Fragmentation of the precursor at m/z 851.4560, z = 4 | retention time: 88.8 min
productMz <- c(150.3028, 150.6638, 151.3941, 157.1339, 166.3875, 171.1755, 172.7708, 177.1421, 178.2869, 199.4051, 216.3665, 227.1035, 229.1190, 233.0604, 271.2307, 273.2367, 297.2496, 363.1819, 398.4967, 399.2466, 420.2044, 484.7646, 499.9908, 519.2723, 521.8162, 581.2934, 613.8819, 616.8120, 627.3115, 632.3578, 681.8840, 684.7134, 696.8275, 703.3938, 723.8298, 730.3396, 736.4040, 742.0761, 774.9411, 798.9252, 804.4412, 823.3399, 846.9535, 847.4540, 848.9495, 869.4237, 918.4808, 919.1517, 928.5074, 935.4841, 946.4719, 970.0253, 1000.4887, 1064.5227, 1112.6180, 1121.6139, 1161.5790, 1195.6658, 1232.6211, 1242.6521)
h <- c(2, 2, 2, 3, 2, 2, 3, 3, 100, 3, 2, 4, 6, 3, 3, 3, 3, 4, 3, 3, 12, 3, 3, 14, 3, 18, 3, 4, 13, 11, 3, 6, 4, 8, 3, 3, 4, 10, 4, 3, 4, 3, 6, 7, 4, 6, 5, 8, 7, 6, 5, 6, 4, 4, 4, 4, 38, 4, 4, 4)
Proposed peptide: LDVSTTESLLIDKAQQLTLTAPEMTALVGGMR 90%
Modifications: none | Calculated mass: 3401.7786 Da | Precursor error: +4.8 ppm | Cleavages seen: 13 of 31 | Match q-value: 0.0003 | Source protein: Catalase-peroxidase 1 (katG1, Q7A978) | Protein positions: 586-617 | Observed mass: 3401.795 Da | Order not fixed by the main ion series: L1-D2, V3-L9, L10-L17, T18-T20, G30-R32
Explained peaks: 1161.5790 -> y11, 581.2934 -> y11^2+, 519.2723 -> y5, 420.2044 -> y4, 632.3578 -> y6, 703.3938 -> y7, 928.5074 -> b17^2+, 970.0253 -> b18-18^2+, 229.1190 -> b2, 846.9535 -> p-18^4+, 935.4841 -> y9, 918.4808 -> a9, 946.4719 -> b9, 616.8120 -> y12^2+, 1112.6180 -> b21-18^2+, 804.4412 -> y8, 1232.6211 -> y12, 363.1819 -> y3, 1064.5227 -> y10, 1121.6139 -> b21^2+, 798.9252 -> b15-18^2+

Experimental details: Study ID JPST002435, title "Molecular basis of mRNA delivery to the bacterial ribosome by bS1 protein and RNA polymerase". Species: Escherichia coli. Sample conditions: fraction: peptide SEC fraction 5. The proteins had been digested by trypsin. MS/MS on Orbitrap Fusion Lumos, fragmentation by HCD.